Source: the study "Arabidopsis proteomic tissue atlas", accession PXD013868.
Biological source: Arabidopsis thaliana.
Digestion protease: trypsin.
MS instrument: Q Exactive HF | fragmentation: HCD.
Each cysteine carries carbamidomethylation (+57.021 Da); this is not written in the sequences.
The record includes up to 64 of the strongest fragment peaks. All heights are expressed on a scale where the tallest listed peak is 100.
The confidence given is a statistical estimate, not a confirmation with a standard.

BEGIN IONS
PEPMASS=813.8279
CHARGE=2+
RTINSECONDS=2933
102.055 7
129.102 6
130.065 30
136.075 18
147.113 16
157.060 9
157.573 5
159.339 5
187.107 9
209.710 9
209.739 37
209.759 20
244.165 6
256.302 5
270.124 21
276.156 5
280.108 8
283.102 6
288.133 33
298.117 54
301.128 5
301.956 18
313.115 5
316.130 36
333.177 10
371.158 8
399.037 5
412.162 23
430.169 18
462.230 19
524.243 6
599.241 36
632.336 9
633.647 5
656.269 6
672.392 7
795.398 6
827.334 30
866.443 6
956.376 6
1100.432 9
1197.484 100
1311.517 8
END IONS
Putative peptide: EWNPGSEGNCYGEK
Estimated confidence: 99%
PTMs: only the fixed ones
Precursor error: -0.2 ppm
Intensity explained: 63%
Cleavages seen: 9 of 13
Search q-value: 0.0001
Measured neutral mass: 1625.641 Da
Fragment ions:
| m/z | ion |
|---|---|
| 102.06 | a1+ |
| 129.10 | y1-H2O+ |
| 136.08 | Y immonium |
| 147.11 | y1+ |
| 276.16 | y2+ |
| 288.13 | a2+ |
| 298.12 | b2-H2O+ |
| 301.13 | WN internal |
| 316.13 | b2+ |
| 333.18 | y3+ |
| 371.16 | PGSE internal |
| 412.16 | b3-H2O+ |
| 430.17 | b3+ |
| 599.24 | y11++ |
| 656.27 | y5+ |
| 827.33 | y7+ |
| 956.38 | y8+ |
| 1100.43 | y10+ |
| 1197.48 | y11+ |
| 1311.52 | y12+ |